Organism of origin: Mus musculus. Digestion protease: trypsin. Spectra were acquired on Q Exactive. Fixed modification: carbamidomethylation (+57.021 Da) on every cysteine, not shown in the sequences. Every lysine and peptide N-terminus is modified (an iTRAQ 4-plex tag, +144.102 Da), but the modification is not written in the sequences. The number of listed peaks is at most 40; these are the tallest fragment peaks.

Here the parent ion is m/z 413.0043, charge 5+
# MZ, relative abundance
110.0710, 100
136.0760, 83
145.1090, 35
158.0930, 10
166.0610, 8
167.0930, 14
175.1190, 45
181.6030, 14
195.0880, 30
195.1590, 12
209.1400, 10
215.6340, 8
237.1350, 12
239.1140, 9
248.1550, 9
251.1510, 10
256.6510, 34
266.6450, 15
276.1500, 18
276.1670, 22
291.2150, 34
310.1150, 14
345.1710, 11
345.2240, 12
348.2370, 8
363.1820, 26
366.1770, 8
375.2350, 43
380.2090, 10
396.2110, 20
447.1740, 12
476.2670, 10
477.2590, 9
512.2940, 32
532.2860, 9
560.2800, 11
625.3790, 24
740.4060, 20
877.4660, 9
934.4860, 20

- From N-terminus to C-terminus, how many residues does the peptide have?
  17 residues in total.

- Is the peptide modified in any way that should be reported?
  The answer is no.

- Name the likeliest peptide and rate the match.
  MSINDSPTHGHDIHVTR
Confidence: 99%

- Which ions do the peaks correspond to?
  175.1190 → y1+ +R
276.1670 → y2+ +T
375.2350 → y3+ +V
512.2940 → y4+ +H
256.6510 → y4++
625.3790 → y5+ +I
740.4060 → y6+ +D
877.4660 → y7+ +H
934.4860 → y8+ +G
276.1500 → b1+ +M
363.1820 → b2+ +S
476.2670 → b3+ +I
158.0930 → y1-NH3+
345.1710 → b2-H2O+
248.1550 → a1+
167.0930 → int(HG-CO)
195.0880 → int(HG)
209.1400 → int(HV-CO)
237.1350 → int(HV)
239.1140 → int(TH)
251.1510 → int(IH)
310.1150 → int(GHD)
366.1770 → int(HDI)
447.1740 → int(HGHD)
110.0710 → H immonium
145.1090 → tag ion